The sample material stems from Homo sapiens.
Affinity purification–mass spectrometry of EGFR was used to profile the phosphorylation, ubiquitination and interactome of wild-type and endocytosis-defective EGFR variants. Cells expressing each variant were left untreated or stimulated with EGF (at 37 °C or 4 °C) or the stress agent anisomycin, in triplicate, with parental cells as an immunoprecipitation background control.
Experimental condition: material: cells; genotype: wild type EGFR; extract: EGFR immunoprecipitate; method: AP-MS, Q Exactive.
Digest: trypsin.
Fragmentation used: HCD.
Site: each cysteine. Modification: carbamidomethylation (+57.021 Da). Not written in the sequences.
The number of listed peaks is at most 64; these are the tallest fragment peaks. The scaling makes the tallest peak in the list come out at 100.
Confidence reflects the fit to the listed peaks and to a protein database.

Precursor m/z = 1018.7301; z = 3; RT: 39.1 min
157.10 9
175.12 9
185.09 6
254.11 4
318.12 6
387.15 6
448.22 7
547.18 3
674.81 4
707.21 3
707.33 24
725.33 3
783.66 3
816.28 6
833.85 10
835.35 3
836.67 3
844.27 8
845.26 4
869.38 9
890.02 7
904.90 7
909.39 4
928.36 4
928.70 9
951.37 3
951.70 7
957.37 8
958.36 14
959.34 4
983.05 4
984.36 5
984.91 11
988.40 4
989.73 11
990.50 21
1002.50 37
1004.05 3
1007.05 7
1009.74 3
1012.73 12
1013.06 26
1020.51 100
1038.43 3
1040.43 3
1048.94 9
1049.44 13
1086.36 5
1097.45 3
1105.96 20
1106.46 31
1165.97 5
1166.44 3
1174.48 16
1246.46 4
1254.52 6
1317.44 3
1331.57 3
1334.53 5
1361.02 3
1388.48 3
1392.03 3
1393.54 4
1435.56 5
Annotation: y19++ isotope at 1106.46; prec-NH3+++ at 1013.06; y5 at 707.33; y19++ at 1105.96; y20++ at 1174.48; y18++ isotope at 1049.44; prec-H2O+++ at 1012.73; y17++ at 984.91; y14++ at 833.85; y18++ at 1048.94; a2 at 157.10; y15++ at 869.38; y23+++ isotope at 928.70; y1 at 175.12; b7 at 844.27; y24+++ at 957.37; y16++ at 904.90; b2 at 185.09; a7 at 816.28; b4 at 387.15; y2-NH3 at 318.12; y21++ at 1254.52; y24++ at 1435.56; b9 at 1086.36; y22++ at 1334.53; y20-NH3++ at 1165.97; y11++ at 674.81; y23+++ at 928.36; y7 at 909.39; b3-H2O at 254.11; b12 at 1388.48; y18-NH3++ at 1040.43; y23++ at 1392.03; b5 at 547.18; y12++ at 725.33; b6 at 707.21; y8 at 1038.43; y19-NH3++ at 1097.45; b11 at 1317.44
Likeliest peptide: SPSDCCHNQCAAGCTGPRESDCLVCR
Assignment confidence: almost certain
Competing matches: nothing close
Chemical formula: C114H184N42O45S6
Mass error: -1.3 ppm
Intensity explained: 55%
Precursor neutral mass: 3053.168 Da
Residues whose order the peaks leave open: S1-P2, G13-C14, G16-R18, S20-D21, C22-C25